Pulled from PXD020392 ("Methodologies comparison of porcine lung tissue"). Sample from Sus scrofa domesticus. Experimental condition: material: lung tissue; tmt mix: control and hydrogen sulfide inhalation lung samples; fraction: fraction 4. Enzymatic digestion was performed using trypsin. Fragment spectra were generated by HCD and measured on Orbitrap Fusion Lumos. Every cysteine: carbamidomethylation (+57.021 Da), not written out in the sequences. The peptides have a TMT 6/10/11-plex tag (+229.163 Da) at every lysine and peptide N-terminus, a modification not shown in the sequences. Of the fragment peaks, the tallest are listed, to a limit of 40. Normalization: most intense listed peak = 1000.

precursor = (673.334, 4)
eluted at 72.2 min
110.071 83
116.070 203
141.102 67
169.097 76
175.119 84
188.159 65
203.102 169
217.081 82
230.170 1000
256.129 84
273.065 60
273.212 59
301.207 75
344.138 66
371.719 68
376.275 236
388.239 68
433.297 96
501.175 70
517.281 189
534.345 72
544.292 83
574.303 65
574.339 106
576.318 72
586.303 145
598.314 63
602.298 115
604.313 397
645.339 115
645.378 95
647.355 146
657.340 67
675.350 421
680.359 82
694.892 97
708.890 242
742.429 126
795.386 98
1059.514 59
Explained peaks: 116.070 y1, 203.102 y2, 301.207 b1, 388.239 b2, 517.281 b3, 604.313 b4, 675.350 b5, 1059.514 b9, 708.890 b10^2+, 586.303 b4-H2O, 657.340 b5-H2O, 273.212 a1, 576.318 a4, 647.355 a5, 256.129 internal SAP, 574.339 internal SEK, 645.378 internal ASEK, 742.429 internal PASEK, 230.170 tag ion
Shortlist: {"ASESAPASEKPASAGTDANASESP": "90%"}
Elemental formula: C105[13C]8H182N28[15N]2O45
Share of listed intensity explained: 67%
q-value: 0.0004
Residues whose order the peaks leave open: P6-E9, P11-E22